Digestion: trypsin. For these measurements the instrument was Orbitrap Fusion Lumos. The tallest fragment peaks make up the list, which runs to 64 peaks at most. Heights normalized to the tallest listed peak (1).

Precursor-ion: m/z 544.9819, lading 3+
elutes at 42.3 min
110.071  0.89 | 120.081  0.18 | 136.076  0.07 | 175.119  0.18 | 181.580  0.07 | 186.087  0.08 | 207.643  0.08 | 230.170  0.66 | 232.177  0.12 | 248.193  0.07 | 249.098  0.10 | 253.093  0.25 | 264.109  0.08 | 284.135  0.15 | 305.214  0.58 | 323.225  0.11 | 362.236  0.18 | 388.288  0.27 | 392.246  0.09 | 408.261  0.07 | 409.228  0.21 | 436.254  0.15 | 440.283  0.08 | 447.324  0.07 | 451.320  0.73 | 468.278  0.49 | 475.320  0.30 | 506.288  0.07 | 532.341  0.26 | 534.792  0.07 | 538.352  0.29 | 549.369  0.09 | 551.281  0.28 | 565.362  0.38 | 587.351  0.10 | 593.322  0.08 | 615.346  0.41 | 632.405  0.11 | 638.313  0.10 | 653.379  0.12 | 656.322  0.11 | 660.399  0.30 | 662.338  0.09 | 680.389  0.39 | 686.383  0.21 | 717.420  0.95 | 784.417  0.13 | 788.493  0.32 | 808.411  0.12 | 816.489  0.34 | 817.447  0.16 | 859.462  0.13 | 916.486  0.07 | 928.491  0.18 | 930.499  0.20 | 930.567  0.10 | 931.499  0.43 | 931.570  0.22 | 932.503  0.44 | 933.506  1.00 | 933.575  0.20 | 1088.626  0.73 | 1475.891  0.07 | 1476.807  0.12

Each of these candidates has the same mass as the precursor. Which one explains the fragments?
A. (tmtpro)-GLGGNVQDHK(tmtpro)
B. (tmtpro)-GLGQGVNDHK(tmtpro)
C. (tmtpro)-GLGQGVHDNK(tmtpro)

Answer: C, (tmtpro)-GLGQGVHDNK(tmtpro).

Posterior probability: 99%
Assigned peaks: 451.32: y1, 565.36: y2, 680.39: y3, 817.45: y4, 409.23: y4++, 362.24: b1, 475.32: b2, 532.34: b3, 660.40: b4, 717.42: b5, 816.49: b6, 534.79: b8++, 447.32: a2, 632.41: a4, 788.49: a6, 110.07: imm. H, 305.21: intact tag